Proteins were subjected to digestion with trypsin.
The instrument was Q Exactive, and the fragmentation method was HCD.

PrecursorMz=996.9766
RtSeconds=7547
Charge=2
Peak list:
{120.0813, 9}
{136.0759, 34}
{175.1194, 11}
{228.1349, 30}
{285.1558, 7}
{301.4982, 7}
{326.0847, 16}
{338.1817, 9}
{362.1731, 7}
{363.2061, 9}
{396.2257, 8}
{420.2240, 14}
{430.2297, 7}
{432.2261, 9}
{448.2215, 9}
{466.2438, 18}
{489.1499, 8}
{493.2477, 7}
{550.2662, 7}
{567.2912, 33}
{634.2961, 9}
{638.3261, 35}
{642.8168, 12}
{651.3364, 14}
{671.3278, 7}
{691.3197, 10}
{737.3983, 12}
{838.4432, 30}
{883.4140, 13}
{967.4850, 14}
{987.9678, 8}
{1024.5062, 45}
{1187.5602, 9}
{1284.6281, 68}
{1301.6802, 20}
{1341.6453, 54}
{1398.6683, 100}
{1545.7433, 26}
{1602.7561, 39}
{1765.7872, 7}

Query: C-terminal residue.
Arginine, R.

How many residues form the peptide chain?
Number of residues: 20.

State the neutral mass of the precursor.
With 1.00728 as the proton mass, (m/z − 1.00728) × 2 = 1991.939 Da.

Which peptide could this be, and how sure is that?
1. AGVYGFGGPYGETVATGAYR (0.99)

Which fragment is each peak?
1398.6683,y14
1284.6281,y12
1341.6453,y13
1024.5062,y10
1602.7561,y16
638.3261,y6
136.0759,Imm-Y
567.2912,y5
838.4432,y8
228.1349,b3
1545.7433,y15
466.2438,y4
967.4850,y9
420.2240,a5
883.4140,y17(2+)
737.3983,y7
642.8168,y12(2+)
175.1194,y1
691.3197,b8-H2O
1187.5602,y11
120.0813,Imm-F
338.1817,y2
634.2961,b7-H2O
448.2215,b5
987.9678,parent-H2O(2+)
550.2662,y5-NH3
671.3278,y13(2+)

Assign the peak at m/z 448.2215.
At m/z 448.2215 the ion is b5, which denotes the first 5 residues (AGVYG), charge 1+.